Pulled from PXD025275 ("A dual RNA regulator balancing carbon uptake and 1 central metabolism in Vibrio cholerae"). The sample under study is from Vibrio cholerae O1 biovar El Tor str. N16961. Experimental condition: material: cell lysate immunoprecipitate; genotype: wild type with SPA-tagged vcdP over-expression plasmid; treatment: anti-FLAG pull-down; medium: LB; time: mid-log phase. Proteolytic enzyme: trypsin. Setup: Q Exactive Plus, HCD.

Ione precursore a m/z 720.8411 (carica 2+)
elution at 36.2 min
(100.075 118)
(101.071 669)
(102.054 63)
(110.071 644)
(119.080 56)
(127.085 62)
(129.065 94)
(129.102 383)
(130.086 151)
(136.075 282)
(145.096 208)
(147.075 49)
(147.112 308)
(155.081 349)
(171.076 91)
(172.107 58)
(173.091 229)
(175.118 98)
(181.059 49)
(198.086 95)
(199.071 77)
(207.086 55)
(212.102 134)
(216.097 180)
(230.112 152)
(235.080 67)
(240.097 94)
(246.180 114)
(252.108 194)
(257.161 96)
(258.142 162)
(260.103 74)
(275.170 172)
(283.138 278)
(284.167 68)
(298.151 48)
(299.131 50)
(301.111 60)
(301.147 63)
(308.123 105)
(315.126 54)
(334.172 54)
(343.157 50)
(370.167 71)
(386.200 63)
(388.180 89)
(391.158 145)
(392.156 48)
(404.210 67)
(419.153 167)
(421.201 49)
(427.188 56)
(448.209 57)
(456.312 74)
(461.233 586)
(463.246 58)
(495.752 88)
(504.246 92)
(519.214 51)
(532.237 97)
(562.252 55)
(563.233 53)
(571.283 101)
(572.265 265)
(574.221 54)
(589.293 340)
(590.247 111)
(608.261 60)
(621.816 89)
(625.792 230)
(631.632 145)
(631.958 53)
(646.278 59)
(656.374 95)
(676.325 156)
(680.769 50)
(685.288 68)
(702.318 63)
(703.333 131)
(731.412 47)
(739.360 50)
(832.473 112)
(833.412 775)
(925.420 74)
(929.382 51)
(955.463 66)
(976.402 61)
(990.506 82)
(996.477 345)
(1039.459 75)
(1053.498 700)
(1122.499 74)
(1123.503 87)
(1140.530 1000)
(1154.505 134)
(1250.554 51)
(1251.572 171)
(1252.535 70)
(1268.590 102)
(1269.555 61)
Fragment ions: 147.112 y1 | 275.170 y2 | 404.210 y3 | 461.233 y4 | 589.293 y5 | 833.412 y7 | 996.477 y8 | 1053.498 y9 | 1140.530 y10 | 1268.590 y11 | 173.091 b2 | 301.147 b3 | 388.180 b4 | 608.261 b6 | 129.102 y1-H2O | 130.086 y1-NH3 | 257.161 y2-H2O | 258.142 y2-NH3 | 386.200 y3-H2O | 571.283 y5-H2O | 572.265 y5-NH3 | 702.318 y6-H2O | 1123.503 y10-NH3 | 562.252 y10-NH3++ | 1251.572 y11-NH3 | 625.792 y11-H2O++ | 155.081 b2-H2O | 283.138 b3-H2O | 370.167 b4-H2O | 427.188 b5-H2O | 703.333 b7-H2O | 145.096 a2 | 198.086 QS-H2O internal | 212.102 TQ-H2O internal | 216.097 QS internal | 230.112 TQ internal | 260.103 MQ internal | 308.123 SGY internal | 315.126 QGE internal | 334.172 GYI internal | 101.071 immonium Q | 102.054 immonium E | 136.075 immonium Y
Possible sequences: {"ATQSGYIMQGEQK": 0.99}
PTMs: none
Calculated monoisotopic mass: 1439.6715 Da
Error: -2.7 ppm
Matched intensity: 66%
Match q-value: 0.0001
Species: Vibrio cholerae
Measured neutral mass: 1439.668 Da
Residues whose order the peaks leave open: A1-T2, I7-M8